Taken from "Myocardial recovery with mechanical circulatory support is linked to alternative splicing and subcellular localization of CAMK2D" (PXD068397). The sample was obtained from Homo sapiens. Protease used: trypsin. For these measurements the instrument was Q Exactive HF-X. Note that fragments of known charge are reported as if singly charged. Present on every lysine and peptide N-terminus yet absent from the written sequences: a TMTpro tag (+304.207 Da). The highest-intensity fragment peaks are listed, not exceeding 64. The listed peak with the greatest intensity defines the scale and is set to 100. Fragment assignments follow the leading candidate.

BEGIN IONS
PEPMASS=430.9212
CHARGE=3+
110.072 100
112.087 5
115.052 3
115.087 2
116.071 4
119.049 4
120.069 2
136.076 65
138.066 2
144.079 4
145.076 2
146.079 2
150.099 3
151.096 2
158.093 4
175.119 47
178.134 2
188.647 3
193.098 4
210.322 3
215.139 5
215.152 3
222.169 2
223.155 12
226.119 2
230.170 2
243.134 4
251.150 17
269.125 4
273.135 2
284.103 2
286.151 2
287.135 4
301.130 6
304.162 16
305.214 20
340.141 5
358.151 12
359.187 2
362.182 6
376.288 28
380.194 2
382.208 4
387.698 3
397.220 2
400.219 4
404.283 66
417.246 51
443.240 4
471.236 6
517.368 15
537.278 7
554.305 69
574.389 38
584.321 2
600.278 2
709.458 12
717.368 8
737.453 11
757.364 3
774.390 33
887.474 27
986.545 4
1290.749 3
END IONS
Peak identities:
175.119: y1 +R
304.162: y2 +E
417.246: y3 +L
554.305: y4 +H
717.368: y5 +Y
359.187: y5 2+
774.390: y6 +G
387.698: y6 2+
887.474: y7 +I
404.283: b1 +V
517.368: b2 +I
574.389: b3 +G
737.453: b4 +Y
158.093: y1-NH3
286.151: y2-H2O
287.135: y2-NH3
400.219: y3-NH3
537.278: y4-NH3
757.364: y6-NH3
376.288: a1
709.458: a4
1290.749: parent
215.139: internal-LE-CO
223.155: internal-HL-CO
243.134: internal-LE
251.150: internal-HL
273.135: internal-YH-CO
301.130: internal-YH
358.151: internal-GYH
362.182: internal-HLE-H2O
380.194: internal-HLE
471.236: internal-IGYH
110.072: H immonium
112.087: R-NH3 immonium
136.076: Y immonium
305.214: tag ion
Peptide: VIGYHLER, 0.99
Chemical formula: C53[13C]7H96N14[15N]2O15; Theoretical neutral mass: 1289.7417 Da; Mass error: +0.1 ppm; Explained intensity: 90%; Backbone bonds with an ion: 7 of 7; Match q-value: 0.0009; Precursor neutral mass: 1289.742 Da; Residues whose order the peaks leave open: none